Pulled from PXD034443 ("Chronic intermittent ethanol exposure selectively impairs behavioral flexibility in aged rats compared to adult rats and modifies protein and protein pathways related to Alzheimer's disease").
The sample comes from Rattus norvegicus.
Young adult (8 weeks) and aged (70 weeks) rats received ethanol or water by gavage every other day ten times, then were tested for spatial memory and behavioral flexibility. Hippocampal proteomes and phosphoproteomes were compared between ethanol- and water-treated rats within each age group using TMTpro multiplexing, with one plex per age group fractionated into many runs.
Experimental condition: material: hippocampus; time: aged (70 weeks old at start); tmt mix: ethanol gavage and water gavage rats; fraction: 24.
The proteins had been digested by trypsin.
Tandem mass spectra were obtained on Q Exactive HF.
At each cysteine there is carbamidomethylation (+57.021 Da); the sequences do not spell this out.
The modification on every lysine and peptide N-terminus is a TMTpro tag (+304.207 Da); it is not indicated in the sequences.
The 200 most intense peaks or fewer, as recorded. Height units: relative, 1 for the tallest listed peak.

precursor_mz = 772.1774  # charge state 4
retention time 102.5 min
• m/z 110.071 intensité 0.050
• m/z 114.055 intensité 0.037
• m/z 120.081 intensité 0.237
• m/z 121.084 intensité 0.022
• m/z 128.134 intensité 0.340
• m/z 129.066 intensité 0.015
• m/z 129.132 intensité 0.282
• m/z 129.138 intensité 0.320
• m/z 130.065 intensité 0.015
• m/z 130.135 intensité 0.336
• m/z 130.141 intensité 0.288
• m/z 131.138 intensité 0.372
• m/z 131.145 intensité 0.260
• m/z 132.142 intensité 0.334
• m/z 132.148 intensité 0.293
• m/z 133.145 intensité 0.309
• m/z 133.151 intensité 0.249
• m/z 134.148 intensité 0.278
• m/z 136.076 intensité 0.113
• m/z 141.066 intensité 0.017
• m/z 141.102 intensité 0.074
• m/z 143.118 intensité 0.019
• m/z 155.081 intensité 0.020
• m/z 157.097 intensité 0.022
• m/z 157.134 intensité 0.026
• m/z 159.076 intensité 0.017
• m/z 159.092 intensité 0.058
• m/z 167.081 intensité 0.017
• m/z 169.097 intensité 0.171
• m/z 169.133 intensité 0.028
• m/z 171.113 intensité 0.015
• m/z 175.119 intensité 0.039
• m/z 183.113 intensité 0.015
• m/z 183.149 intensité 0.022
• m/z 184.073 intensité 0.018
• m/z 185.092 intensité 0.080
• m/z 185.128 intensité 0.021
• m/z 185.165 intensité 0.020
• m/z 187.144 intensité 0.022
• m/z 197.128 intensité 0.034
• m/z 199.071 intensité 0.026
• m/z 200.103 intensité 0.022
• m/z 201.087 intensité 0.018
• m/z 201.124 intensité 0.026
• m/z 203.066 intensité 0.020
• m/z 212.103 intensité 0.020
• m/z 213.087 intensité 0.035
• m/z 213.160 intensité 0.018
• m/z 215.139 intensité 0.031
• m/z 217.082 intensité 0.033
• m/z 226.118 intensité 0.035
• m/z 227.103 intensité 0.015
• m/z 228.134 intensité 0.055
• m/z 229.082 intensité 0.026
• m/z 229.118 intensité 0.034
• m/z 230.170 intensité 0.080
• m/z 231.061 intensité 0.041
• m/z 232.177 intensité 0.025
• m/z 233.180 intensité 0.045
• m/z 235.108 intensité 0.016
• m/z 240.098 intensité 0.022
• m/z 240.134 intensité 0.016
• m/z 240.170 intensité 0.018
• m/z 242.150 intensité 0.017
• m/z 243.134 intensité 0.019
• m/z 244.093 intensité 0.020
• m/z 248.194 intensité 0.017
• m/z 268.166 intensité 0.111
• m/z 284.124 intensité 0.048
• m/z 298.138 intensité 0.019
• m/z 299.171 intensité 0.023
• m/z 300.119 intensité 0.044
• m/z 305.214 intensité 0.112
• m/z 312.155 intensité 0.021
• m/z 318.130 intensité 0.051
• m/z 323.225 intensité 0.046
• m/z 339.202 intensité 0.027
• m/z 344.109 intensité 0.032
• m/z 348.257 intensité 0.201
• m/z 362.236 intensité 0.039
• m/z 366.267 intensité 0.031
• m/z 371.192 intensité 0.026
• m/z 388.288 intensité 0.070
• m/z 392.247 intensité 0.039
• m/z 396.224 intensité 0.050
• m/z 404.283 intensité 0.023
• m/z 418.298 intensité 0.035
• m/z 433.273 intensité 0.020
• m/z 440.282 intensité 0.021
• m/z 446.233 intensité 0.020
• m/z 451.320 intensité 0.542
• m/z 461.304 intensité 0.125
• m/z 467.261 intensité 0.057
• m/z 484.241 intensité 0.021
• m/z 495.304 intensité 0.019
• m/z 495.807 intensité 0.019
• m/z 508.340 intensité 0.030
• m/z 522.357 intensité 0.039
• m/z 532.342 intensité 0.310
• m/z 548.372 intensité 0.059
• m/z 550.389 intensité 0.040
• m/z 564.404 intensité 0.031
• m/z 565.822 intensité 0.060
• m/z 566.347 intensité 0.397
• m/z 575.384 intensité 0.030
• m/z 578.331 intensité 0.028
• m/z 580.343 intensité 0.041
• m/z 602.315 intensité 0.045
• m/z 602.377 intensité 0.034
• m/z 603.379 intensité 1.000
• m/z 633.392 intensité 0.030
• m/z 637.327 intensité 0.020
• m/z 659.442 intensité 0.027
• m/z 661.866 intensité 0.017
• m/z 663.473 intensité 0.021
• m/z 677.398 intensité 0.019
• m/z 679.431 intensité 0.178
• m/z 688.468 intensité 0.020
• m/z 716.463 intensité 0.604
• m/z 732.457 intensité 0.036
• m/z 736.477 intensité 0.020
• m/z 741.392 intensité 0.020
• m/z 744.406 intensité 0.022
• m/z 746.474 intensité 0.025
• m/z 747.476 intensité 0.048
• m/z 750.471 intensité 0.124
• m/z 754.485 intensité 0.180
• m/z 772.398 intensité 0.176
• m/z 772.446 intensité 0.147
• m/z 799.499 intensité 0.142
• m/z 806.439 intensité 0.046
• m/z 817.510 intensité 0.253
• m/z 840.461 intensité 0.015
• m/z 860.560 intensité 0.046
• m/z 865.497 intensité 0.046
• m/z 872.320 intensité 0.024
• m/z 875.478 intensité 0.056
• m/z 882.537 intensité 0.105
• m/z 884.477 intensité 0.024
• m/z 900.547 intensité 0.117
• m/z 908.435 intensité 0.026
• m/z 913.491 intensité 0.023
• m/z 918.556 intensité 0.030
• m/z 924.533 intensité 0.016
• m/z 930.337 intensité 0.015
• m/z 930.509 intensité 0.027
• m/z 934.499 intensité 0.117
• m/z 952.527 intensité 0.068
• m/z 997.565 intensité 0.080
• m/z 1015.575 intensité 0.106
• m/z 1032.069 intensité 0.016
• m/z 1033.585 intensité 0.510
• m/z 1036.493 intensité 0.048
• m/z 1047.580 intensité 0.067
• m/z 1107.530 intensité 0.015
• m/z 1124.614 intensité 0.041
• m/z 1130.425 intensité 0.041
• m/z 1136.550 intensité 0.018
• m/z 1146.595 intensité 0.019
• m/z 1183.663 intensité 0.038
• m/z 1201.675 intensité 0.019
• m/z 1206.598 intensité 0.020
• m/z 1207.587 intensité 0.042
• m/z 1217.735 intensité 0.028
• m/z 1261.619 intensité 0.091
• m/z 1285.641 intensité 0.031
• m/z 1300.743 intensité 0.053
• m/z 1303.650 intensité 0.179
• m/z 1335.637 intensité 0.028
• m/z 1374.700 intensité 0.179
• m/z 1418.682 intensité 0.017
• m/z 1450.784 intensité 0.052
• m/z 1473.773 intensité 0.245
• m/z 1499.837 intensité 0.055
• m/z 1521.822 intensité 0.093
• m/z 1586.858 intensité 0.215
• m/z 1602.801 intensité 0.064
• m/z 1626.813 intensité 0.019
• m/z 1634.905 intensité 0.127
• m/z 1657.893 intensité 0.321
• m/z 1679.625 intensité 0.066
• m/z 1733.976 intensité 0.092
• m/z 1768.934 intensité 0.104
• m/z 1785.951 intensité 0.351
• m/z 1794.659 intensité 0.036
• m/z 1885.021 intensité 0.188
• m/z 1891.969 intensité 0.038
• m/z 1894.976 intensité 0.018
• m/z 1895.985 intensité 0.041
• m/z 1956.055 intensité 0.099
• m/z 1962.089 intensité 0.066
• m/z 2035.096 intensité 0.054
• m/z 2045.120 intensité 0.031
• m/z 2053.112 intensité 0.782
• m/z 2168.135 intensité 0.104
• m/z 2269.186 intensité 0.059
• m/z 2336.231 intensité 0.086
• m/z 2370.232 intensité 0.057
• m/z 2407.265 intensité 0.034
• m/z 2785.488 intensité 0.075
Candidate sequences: {"GVAALTTDPAVQAIVLDTASDALDK and a sodium ion in place of a proton (+21.982 Da), position not fixed by the fragments": 0.90}
Neutral mass: 3084.680 Da
Marked peaks: 603.379 b4, 2053.112 y17, 716.463 b5, 451.320 y1, 1033.585 b8, 566.347 y2, 131.138 reporter ion, 1785.951 y14, 128.134 reporter ion, 130.135 reporter ion, 132.142 reporter ion, 1657.893 y13, 129.138 reporter ion, 532.342 b3, 133.145 reporter ion, 132.148 reporter ion, 130.141 reporter ion, 129.132 reporter ion, 134.148 reporter ion, 131.145 reporter ion, 817.510 b6, 133.151 reporter ion, 1473.773 y11, 1586.858 y12, 1885.021 y15, 1374.700 y10, 679.431 y3, 169.097 internal PA, 799.499 b6-H2O, 461.304 b2, 750.471 y4, 900.547 b7-H2O, 305.214 intact tag, 268.166 internal PAV, 1015.575 b8-H2O, 1768.934 y14-NH3, 2168.135 y18, 1956.055 y16, 1261.619 y9, 2336.231 b21, 185.092 internal DP-CO, 141.102 internal PA-CO, 952.527 y6, 1962.089 b17, 2269.186 y19, 2370.232 y20, 467.261 internal PAVQA, 1499.837 b13, 228.134 internal VQ, 2035.096 y17-H2O, 1300.743 b11, 318.130 internal TTD, 396.224 internal PAVQ, 284.124 internal DPA, 865.497 y5, 300.119 internal TTD-H2O, 580.343 internal PAVQAI, 1124.614 y8, 362.236 b1, 1183.663 b10-H2O, 732.457 y4-H2O, 213.087 internal DP, 229.118 internal LD, 2407.265 b22, 197.128 internal LT-H2O, 217.082 internal TD, 2045.120 b18-H2O, 215.139 internal LT, 575.384 a4, 918.556 b7, 199.071 internal TD-H2O, 201.124 internal LD-CO, 157.134 internal AL-CO, 884.477 y14-H2O++, 299.171 internal AVQ, 200.103 internal QA, 187.144 internal LT-CO, 185.128 internal AL, 688.468 a5, 203.066 internal SD, 185.165 internal IV-CO, 1201.675 b10, 143.118 internal VA-CO, 213.160 internal IV, 159.076 internal AS, 242.150 internal VAA, 141.066 internal AS-H2O, 171.113 internal VA